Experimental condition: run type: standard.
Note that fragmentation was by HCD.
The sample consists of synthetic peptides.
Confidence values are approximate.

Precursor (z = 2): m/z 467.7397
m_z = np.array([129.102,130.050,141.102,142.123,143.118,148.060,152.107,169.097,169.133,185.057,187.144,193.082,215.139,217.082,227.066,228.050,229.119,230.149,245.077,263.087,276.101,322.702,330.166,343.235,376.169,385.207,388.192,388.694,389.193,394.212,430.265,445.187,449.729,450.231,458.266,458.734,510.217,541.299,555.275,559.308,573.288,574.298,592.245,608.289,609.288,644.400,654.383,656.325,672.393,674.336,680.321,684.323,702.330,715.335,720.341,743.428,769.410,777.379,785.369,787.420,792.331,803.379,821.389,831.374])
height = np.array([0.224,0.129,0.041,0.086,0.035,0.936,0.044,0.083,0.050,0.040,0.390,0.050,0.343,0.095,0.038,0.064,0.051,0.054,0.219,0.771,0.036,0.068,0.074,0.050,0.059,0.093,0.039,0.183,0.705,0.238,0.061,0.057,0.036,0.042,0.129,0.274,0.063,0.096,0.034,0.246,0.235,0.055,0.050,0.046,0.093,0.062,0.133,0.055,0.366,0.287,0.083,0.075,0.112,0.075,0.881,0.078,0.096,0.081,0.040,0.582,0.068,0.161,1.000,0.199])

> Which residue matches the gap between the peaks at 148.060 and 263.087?
They sit 115.027 apart, and that matches aspartate (D) (residue mass 115.027).

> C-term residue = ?
Glutamate, symbol E.

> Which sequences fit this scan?
* LTKSELDE - 99%

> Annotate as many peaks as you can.
  148.060 y1
  263.087 y2
  376.169 y3
  592.245 y5
  720.341 y6
  821.389 y7
  215.139 b2
  343.235 b3
  430.265 b4
  559.308 b5
  672.393 b6
  787.420 b7
  394.212 b7^2+
  130.050 y1-18
  245.077 y2-18
  702.330 y6-18
  803.379 y7-18
  541.299 b5-18
  654.383 b6-18
  769.410 b7-18
  385.207 b7-18^2+
  187.144 a2
  644.400 a6
  458.734 p-18^2+
  217.082 internal SE
  229.119 internal LD
  230.149 internal TK
  330.166 internal SEL